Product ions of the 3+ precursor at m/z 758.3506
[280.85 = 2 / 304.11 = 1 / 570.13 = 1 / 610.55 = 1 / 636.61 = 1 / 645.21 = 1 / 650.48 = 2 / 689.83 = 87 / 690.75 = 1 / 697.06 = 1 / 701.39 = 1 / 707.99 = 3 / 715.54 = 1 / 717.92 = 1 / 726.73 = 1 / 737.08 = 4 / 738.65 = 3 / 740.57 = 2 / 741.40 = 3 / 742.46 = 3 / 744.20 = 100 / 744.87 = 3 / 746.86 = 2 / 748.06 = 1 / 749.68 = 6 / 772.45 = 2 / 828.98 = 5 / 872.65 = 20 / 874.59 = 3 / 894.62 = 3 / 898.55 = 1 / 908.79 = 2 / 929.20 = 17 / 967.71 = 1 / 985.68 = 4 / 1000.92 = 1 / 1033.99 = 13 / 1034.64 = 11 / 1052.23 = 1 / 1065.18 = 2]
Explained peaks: y18^3 = 689.83, y12^2 = 707.99, y14^2 = 828.98, y15^2 = 872.65, y16^2 = 929.20, y17^2 = 985.68, y18^2 = 1033.99
Proposed peptide: (carb)-YPIISIEDGLDENDWEGHK
Assignment confidence: 0.35
Not ruled out: none

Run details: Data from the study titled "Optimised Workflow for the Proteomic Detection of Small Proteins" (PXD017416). Sample from Bacillus subtilis subsp. subtilis str. 168. For digestion, trypsin was used. The method of fragmentation was CID. Fragment masses are of low resolution, good to about 0.5 m/z.